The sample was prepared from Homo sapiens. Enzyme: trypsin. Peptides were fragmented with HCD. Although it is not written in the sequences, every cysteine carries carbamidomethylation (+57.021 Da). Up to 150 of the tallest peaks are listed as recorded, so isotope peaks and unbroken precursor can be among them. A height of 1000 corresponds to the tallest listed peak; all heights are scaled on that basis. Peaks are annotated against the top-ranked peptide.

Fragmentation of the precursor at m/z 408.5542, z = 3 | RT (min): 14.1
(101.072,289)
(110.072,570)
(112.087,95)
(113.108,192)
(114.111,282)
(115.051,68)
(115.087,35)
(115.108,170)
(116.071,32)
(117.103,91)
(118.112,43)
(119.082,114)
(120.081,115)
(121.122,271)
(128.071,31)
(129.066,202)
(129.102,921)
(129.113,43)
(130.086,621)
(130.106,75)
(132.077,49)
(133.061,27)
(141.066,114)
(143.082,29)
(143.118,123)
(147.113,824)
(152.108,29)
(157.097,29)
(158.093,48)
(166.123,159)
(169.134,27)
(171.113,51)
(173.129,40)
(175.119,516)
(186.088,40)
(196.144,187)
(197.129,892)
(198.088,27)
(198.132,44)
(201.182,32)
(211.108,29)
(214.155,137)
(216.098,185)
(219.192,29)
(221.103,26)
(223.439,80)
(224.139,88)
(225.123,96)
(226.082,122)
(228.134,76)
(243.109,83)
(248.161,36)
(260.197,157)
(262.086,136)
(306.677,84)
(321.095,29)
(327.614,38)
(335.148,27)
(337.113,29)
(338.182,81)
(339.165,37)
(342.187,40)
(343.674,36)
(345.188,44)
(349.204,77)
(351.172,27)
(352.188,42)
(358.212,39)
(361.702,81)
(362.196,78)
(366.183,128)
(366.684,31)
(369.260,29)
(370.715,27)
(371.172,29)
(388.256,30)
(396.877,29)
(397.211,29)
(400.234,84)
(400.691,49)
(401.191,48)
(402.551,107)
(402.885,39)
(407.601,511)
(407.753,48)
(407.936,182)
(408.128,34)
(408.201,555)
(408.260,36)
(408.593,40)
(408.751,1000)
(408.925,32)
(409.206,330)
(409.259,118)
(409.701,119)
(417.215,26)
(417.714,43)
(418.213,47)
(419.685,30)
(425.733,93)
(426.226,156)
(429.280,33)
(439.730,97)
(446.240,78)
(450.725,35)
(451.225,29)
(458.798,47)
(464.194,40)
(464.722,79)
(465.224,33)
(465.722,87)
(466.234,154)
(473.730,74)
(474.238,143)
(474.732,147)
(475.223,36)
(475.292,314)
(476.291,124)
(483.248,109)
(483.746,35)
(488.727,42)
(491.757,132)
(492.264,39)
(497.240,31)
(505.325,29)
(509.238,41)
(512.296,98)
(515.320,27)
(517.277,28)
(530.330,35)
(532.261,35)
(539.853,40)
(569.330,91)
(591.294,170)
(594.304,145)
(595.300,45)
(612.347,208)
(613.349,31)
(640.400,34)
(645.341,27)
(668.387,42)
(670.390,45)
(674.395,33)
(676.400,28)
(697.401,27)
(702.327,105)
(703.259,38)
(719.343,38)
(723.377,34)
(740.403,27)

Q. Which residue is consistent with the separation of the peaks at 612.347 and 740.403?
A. The separation is 128.056, consistent with glutamine (Q) at residue mass 128.059.

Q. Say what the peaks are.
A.
mz,ion
147.11,y1
260.20,y2
388.26,y3
475.29,y4
612.35,y5
306.68,y5++
740.40,y6
491.76,y8++
129.10,y1-H2O
130.09,y1-NH3
723.38,y6-NH3
361.70,y6-H2O++
362.20,y6-NH3++
425.73,y7-H2O++
426.23,y7-NH3++
483.25,y8-NH3++
224.14,b2-H2O
225.12,b2-NH3
338.18,b3-H2O
339.17,b3-NH3
594.30,b5-H2O
366.18,b6-H2O++
473.73,b8-H2O++
101.07,a1
214.16,a2
402.55,precursor-H2O+++
110.07,Imm-H
130.11,y1-H2O isotope
366.68,b6-H2O++ isotope
402.89,precursor-H2O+++ isotope
476.29,y4 isotope
483.75,y8-NH3++ isotope
492.26,y8++ isotope
613.35,y5 isotope

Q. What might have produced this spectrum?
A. QLNQQHSQIK - 0.99

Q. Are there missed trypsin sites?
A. Zero missed sites.

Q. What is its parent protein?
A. Angiopoietin-related protein 3 (ANGPTL3, Q9Y5C1), residues 188 to 197.

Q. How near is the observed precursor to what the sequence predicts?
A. The deviation from the calculated m/z of 408.5546 is -0.9 ppm.